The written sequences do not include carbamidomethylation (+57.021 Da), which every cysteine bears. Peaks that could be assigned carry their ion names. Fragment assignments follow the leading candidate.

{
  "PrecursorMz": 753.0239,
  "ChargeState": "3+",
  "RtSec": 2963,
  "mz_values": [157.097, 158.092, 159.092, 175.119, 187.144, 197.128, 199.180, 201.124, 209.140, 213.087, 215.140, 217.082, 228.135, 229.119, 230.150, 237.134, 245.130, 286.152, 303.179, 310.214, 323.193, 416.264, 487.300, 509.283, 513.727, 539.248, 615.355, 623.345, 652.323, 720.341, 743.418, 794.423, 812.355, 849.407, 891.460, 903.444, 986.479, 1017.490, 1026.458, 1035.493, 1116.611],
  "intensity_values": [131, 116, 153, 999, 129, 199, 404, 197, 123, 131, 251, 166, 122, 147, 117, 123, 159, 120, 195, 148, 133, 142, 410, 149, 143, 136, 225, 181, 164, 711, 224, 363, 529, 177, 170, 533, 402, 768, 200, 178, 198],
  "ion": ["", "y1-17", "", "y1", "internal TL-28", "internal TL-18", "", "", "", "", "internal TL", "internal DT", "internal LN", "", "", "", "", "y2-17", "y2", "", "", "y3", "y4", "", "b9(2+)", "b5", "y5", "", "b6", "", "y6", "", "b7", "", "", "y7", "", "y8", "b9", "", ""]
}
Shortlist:
* AAVCHLCVDTLNCQQALQR (very strong)
Elemental formula: C91H153N31O30S3
Precursor error: -2.8 ppm
Matched intensity: 56%
Bonds covered: 12 of 18
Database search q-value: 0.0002
Protein match: Alpha-soluble NSF attachment protein (DPMN_101682, A0A9D4R8J9)
Measured neutral mass: 2256.050 Da
Stretches of unproven order: A1-H5, V8-D9, T10-L11

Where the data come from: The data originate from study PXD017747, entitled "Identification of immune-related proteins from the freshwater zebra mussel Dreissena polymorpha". The sample derives from Dreissena polymorpha. Proteins were digested with trypsin. Tandem mass spectra were obtained on Q Exactive HF.